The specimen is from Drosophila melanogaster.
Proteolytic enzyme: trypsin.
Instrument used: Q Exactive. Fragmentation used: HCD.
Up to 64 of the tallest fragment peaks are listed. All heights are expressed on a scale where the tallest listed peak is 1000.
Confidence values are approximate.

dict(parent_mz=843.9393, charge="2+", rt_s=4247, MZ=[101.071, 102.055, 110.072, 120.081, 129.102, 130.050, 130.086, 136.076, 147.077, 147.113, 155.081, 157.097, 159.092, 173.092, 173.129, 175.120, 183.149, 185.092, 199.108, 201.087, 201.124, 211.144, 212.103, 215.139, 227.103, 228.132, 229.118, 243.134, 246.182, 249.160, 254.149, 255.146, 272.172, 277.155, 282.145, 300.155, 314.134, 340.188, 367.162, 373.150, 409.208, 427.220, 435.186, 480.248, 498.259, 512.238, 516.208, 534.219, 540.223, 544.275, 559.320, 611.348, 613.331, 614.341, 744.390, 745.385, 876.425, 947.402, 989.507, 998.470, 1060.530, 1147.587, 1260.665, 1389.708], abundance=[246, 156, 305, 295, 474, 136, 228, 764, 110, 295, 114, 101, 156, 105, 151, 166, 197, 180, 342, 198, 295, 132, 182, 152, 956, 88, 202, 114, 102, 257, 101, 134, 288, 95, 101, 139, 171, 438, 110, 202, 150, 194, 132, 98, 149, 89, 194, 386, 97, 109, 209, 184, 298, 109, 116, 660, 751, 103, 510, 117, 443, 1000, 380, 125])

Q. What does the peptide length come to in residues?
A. The peptide has 16 residues.

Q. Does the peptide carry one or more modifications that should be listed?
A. No modification to report.

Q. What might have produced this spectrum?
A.
- LSPELSALMGESSLPR - high

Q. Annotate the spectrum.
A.
175.120 y1 +R
272.172 y2 +P
559.320 y5 +SSL
745.385 y7 +GE
876.425 y8 +M
989.507 y9 +L
1147.587 y11 +SA
1260.665 y12 +L
1389.708 y13 +E
201.124 b2 +LS
427.220 b4 +PE
255.146 y2-NH3
409.208 b4-H2O
173.129 a2
314.134 int. SPE
340.188 int. PEL
498.259 int. PELSA
102.055 imm E

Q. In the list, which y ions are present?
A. y1, y2, y5, y7, y8, y9, y11, y12 and y13.

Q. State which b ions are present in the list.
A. b2 and b4.